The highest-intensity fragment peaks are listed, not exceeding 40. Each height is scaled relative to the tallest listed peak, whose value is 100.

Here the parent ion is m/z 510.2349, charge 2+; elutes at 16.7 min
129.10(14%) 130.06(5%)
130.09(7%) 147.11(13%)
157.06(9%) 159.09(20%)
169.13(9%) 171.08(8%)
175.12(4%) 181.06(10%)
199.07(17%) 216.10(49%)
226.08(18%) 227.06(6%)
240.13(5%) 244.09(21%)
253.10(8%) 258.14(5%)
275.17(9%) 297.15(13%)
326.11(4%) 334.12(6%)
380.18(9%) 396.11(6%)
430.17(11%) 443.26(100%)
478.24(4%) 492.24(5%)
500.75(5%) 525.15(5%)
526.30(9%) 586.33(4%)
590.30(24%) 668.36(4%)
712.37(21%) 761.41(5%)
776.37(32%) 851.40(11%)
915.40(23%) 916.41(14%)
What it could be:
#1 NEWM[Oxidation]PAQK [firm]
Modifications: oxidation on M4; Calculated mass: 1018.4542 Da; Intensity explained: 68%; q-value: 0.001; Species: Caenorhabditis elegans; Residues whose order the peaks leave open: N1-E2, P5-A6
Identified fragments: {"443.26": "y(4)", "216.10": "a(2)", "776.37": "y(6)", "590.30": "y(5)", "712.37": "y(6)-CH4SO", "244.09": "b(2)", "159.09": "Imm-W", "226.08": "b(2)-H2O", "129.10": "y(1)-H2O", "147.11": "y(1)", "297.15": "internal-PAQ", "430.17": "b(3)", "526.30": "y(5)-CH4SO", "275.17": "y(2)", "130.09": "y(1)-NH3", "227.06": "b(2)-NH3", "334.12": "internal-WM[Oxidation]", "258.14": "y(2)-NH3"}

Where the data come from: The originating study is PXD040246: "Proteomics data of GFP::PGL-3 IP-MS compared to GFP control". This sample is of Caenorhabditis elegans origin. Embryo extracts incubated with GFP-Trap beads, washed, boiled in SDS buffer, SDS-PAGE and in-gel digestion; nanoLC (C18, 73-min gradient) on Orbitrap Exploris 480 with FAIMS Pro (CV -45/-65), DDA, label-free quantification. Recorded for this sample: material: embryos; treatment: heat stress (26 °C); extract: GFP-Trap immunoprecipitation. Enzyme: trypsin. Mass spectrometer: Orbitrap Exploris 480. Fragmentation method: HCD.